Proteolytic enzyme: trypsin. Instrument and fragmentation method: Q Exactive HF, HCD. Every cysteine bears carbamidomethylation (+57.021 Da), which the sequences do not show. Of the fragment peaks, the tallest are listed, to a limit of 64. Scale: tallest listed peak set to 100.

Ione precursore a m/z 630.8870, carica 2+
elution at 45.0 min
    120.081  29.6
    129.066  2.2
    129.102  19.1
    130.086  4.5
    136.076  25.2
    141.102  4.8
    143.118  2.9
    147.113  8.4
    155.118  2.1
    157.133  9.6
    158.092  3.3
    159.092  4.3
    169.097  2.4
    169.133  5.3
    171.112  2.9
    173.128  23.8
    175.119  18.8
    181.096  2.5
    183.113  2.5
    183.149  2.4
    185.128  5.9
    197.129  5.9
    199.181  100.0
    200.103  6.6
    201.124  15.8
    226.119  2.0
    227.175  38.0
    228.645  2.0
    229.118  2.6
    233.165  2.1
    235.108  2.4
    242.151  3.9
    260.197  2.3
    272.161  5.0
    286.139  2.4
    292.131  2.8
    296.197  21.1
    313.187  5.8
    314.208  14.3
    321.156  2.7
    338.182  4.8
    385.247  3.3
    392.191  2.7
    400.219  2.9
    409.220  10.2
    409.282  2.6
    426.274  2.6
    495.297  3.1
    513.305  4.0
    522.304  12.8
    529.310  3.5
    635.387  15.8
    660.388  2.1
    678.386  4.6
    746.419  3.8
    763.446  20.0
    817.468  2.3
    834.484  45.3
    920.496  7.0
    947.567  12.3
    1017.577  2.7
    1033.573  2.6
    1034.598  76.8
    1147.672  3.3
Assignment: LISIAQLIAYR - 99%
Mods: none
Theoretical neutral mass: 1259.7602 Da
Mass error: -0.6 ppm
Intensity explained: 78%
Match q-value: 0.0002
Precursor neutral mass: 1259.759 Da
Order not shown by the fragments: none
Annotated peaks: 199.181 a2+, 1034.598 y9+, 834.484 y7+, 227.175 b2+, 136.076 immonium Y, 173.128 internal IS-CO, 296.197 b3-H2O+, 763.446 y6+, 175.119 y1+, 635.387 y5+, 201.124 internal IS, 314.208 b3+, 522.304 y4+, 947.567 y8+, 409.220 y3+, 157.133 internal IA-CO, 200.103 internal AQ, 185.128 internal IA, 313.187 internal IAQ, 272.161 internal SIA, 338.182 y2+, 242.151 internal QL, 746.419 y6-NH3+, 385.247 internal ISIA, 158.092 y1-NH3+, 400.219 internal SIAQ, 1017.577 y9-NH3+, 321.156 y2-NH3+, 392.191 y3-NH3+, 426.274 internal IAQL, 409.282 b4-H2O+, 183.113 internal IS-H2O, 235.108 internal AY